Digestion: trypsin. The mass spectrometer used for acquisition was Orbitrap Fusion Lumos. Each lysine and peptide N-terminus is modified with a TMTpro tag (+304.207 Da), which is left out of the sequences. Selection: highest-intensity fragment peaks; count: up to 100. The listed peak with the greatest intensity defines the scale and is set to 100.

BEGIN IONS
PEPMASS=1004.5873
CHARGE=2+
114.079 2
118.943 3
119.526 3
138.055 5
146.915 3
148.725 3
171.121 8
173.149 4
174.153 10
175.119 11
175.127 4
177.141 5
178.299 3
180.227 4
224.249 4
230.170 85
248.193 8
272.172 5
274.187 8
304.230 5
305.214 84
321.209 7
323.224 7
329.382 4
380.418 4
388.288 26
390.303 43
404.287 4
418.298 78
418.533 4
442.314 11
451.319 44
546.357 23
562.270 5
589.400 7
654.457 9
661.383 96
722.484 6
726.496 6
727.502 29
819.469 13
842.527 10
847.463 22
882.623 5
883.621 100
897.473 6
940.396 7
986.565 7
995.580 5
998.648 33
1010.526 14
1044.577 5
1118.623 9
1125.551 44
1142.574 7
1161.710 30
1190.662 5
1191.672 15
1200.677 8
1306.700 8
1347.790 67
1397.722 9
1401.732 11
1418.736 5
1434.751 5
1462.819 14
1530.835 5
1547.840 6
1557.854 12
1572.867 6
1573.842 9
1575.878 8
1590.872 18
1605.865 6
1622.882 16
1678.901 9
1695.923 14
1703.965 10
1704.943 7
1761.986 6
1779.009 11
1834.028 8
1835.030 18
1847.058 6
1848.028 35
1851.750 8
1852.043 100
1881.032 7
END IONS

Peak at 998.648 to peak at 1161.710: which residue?
Difference 163.062, in line with tyrosine (Y) (residue mass 163.063).

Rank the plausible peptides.
IQDWYDKK
Confidence: 99%

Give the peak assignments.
{"451.319": "y1", "883.621": "y2", "998.648": "y3", "1161.710": "y4", "1347.790": "y5", "1462.819": "y6", "1590.872": "y7", "418.298": "b1", "546.357": "b2", "661.383": "b3", "847.463": "b4", "1010.526": "b5", "1125.551": "b6", "1557.854": "b7", "1572.867": "y7-H2O", "1573.842": "y7-NH3", "390.303": "a1", "819.469": "a4", "995.580": "precursor-H2O 2+", "897.473": "internal-WYDK", "305.214": "whole tag"}

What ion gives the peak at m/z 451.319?
Peak m/z 451.319 -> y1: the last residue (K), charge 1+.

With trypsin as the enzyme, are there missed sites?
Yes: after K7 (1 in all).